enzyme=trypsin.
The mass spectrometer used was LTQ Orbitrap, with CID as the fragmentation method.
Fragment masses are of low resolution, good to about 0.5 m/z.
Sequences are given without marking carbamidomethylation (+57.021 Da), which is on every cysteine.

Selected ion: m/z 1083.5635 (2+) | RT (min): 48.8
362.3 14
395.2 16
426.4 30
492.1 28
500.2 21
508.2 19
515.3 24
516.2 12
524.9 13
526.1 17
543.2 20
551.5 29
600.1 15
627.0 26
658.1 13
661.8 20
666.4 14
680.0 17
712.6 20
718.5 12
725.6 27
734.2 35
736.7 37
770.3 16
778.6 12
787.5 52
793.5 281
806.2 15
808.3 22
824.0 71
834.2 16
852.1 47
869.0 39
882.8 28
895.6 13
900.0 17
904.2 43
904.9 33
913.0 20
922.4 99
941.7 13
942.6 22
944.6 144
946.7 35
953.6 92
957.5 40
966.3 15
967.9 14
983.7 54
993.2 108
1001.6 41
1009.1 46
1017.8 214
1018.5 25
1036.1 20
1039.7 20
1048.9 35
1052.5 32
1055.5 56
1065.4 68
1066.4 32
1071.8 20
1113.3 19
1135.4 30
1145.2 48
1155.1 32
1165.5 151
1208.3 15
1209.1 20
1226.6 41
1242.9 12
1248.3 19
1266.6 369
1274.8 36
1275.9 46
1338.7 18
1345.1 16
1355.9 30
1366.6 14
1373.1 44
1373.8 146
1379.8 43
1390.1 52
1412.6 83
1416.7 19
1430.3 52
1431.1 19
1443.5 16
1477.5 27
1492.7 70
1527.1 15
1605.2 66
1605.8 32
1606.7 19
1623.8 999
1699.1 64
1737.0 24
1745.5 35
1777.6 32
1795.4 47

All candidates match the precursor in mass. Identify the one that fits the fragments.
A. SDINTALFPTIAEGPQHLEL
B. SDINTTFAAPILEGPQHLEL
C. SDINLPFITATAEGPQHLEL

Choose C, SDINLPFITATAEGPQHLEL.

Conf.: 99%
Annotated peaks:
- 515.3: a5
- 543.2: b5
- 787.5: b7
- 793.5: y7
- 869.0: y16++
- 922.4: y8
- 944.6: b18-H2O++
- 953.6: b18++
- 993.2: y9
- 1001.6: b9
- 1017.8: b19++
- 1055.5: b10-NH3
- 1165.5: y11
- 1226.6: b12-H2O
- 1266.6: y12
- 1373.8: b13
- 1379.8: y13
- 1412.6: b14-H2O
- 1605.8: y15-H2O
- 1623.8: y15
- 1737.0: y16